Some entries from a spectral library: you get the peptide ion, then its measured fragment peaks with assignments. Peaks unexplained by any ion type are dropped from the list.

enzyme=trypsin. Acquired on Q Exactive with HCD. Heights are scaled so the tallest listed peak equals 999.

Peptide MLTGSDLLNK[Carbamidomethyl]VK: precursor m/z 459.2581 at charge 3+
104.0532 ... 566 imm. M
129.1022 ... 440 y1-H2O
130.0862 ... 159 y1-NH3
147.1125 ... 329 y1
217.1367 ... 999 a2
245.1313 ... 194 b2
246.1816 ... 94 y2
361.1346 ... 130 internal TGSD
399.2339 ... 87 internal NK[Carbamidomethyl]V
431.2960 ... 96 y3
487.2867 ... 100 y8++
515.7986 ... 144 y9++
545.3403 ... 416 y4
566.3257 ... 283 y10++
622.8621 ... 108 y11++
658.4242 ... 307 y5
771.5090 ... 147 y6
886.5321 ... 100 y7
1030.5853 ... 96 y9
How sure: fairly high, 90%

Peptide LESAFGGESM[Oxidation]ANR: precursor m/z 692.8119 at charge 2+
102.0554 ... 127 imm. E
120.0808 ... 390 imm. F
159.0760 ... 90 internal SA
175.1187 ... 222 y1
215.1387 ... 500 a2
243.1332 ... 574 b2
306.1458 ... 86 internal SAF
312.1540 ... 153 b3-H2O
330.1657 ... 243 b3
383.1918 ... 237 b4-H2O
492.7117 ... 155 y9++
530.2660 ... 90 y5-CH4SO
594.2643 ... 175 y5
683.8080 ... 84 prec-H2O++
716.3313 ... 104 y7-CH4SO
723.3044 ... 85 y6
773.3513 ... 356 b8-H2O
780.3278 ... 289 y7
837.3500 ... 999 y8
920.4206 ... 241 y9-CH4SO
984.4187 ... 585 y9
1055.4587 ... 176 y10
1078.4868 ... 196 y11-CH4SO
1142.4866 ... 399 y11
How sure: high, 99%

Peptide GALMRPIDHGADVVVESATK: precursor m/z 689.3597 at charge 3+
147.1126 ... 379 y1
248.1603 ... 273 y2
406.2292 ... 251 y4
496.2601 ... 389 b9++
524.7731 ... 522 b10++
560.2890 ... 370 b11++
606.8141 ... 292 y12++
617.8019 ... 999 b12++
634.3441 ... 343 y6
667.3366 ... 583 b13++
683.3611 ... 411 prec-H2O+++
716.8717 ... 480 b14++
733.4091 ... 322 y7
832.4759 ... 236 y8
854.4530 ... 539 b8
947.5090 ... 319 y9
1075.5623 ... 480 y11
How sure: high, 99%